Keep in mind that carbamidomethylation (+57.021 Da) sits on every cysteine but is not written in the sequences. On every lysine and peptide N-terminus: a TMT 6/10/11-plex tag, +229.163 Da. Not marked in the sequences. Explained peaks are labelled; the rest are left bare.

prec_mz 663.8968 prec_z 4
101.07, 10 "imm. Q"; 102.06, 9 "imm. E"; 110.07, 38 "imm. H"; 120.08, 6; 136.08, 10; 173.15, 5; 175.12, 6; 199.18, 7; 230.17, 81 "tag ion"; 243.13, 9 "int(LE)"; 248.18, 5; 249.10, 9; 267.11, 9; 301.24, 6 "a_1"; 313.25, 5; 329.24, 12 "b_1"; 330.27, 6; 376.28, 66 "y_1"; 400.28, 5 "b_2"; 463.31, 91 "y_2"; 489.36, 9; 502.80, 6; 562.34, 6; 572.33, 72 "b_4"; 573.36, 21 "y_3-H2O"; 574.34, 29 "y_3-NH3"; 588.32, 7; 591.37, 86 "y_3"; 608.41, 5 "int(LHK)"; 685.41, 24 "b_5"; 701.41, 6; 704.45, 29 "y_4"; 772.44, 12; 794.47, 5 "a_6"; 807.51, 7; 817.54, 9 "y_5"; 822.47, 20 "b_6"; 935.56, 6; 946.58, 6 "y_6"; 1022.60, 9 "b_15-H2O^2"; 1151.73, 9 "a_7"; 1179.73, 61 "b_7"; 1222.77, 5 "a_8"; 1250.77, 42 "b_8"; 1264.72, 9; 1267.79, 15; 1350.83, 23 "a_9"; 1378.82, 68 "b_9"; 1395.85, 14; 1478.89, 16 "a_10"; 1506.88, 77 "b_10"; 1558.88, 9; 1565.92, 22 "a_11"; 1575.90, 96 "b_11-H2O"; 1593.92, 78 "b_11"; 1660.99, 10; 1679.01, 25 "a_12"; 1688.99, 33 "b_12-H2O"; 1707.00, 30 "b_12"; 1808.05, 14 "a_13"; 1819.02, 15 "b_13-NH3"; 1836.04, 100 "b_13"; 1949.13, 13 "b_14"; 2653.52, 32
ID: VAGDLHKAQQSLELIQSK
Confidence: almost certain, 99%
Molecular formula: C109[13C]12H205N28[15N]3O34; Mass error: +0.1 ppm; Intensity explained: 86%; Bonds covered: 16 of 17; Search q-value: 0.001; Source protein: Kinectin (KTN1, Q86UP2); Residues whose order the peaks leave open: G3-D4

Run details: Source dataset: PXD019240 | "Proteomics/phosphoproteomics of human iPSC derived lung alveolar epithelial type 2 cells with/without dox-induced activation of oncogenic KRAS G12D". This one is from Homo sapiens. The enzyme used for digestion was trypsin. The experiment used Q Exactive HF-X as its mass spectrometer. Processing: isotope clusters collapsed and converted to charge 1; other peaks left as measured.